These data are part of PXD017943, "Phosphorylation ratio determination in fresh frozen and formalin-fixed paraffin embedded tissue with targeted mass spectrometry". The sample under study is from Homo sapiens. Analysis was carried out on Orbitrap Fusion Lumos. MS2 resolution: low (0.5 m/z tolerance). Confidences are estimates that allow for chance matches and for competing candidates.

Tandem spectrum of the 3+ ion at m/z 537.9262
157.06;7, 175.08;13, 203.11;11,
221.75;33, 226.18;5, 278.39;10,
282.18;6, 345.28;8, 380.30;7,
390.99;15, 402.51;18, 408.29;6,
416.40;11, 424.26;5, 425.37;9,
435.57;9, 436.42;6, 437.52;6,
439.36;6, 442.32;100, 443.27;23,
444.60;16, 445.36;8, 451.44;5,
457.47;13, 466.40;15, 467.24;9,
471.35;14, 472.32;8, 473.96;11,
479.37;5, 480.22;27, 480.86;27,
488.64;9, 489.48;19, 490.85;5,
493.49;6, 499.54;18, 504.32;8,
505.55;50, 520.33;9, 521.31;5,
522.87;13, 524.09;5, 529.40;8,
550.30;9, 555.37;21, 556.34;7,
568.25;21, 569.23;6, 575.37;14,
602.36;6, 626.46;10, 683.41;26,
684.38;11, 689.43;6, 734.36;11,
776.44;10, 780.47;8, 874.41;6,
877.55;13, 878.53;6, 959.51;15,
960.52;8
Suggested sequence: GSHGQTPS(+79.97)PGALPLGR (prob. 95%)
Molecular formula: C65H107N22O24P | Theoretical neutral mass: 1610.7566 Da | Matched intensity: 58% | Cleavages seen: 9 of 15 | Species: Homo sapiens | Precursor neutral mass: 1610.757 Da | Stretches of unproven order: G1-H3, G4-T6, P7-S8, L14-G15
Fragment matches:
175.08 y1 +R
345.28 y3 +LG
442.32 y4 +P
221.75 y4^2+
555.37 y5 +L
278.39 y5^2+
626.46 y6 +A
683.41 y7 +G
780.47 y8 +P
390.99 y8^2+
522.87 y10^2+ +PS(+79.97)
282.18 b3 +GSH
568.25 b6 +GQT
529.40 b11^2+
157.06 y1-18
424.26 y4-18
550.30 b6-18
416.40 b9-98^2+
959.51 b11-98
480.22 b11-98^2+
520.33 b11-18^2+
734.36 y14^2+ or b8-98
505.55 precursor-98^3+
443.27 y4 isotope
556.34 y5 isotope
569.23 b6 isotope
684.38 y7 isotope
960.52 b11-98 isotope